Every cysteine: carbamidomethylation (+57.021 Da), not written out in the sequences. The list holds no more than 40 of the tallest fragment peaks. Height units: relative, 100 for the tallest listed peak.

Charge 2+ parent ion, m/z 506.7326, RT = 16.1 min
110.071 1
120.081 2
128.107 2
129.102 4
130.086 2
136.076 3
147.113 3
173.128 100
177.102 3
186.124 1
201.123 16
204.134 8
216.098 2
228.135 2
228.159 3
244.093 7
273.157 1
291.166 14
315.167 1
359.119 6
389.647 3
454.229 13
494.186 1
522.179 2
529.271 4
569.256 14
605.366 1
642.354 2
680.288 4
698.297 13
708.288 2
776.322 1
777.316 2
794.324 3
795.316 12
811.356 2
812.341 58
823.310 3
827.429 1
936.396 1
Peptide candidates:
1. SLNEDYSGK: 99%
PTMs: none; Formula: C42H65N11O18; Calculated mass: 1011.4509 Da; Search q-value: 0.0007; Protein match: Fibronectin type-II domain-containing protein (A0A3Q2I719); Position in protein: 78-86; Organism: Equus caballus; Cleavage: one end was not made by the enzyme; Residues whose order the peaks leave open: S1-L2
Annotation:
* 147.113 = y1
* 204.134 = y2
* 291.166 = y3
* 454.229 = y4
* 569.256 = y5
* 698.297 = y6
* 812.341 = y7
* 201.123 = b2
* 315.167 = b3
* 129.102 = y1-18
* 130.086 = y1-17
* 186.124 = y2-18
* 273.157 = y3-18
* 680.288 = y6-18
* 794.324 = y7-18
* 795.316 = y7-17
* 173.128 = a2
* 216.098 = internal NE-28
* 228.135 = internal LN
* 244.093 = internal NE
* 359.119 = internal NED
* 522.179 = internal NEDY
* 136.076 = immonium Y

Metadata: The sample was taken from Equus caballus. Conditions of this sample: material: spermatozoa (semen pellet). Protease for the digest: trypsin. The peptide ions were fragmented by HCD; the mass spectrometer was Q Exactive HF.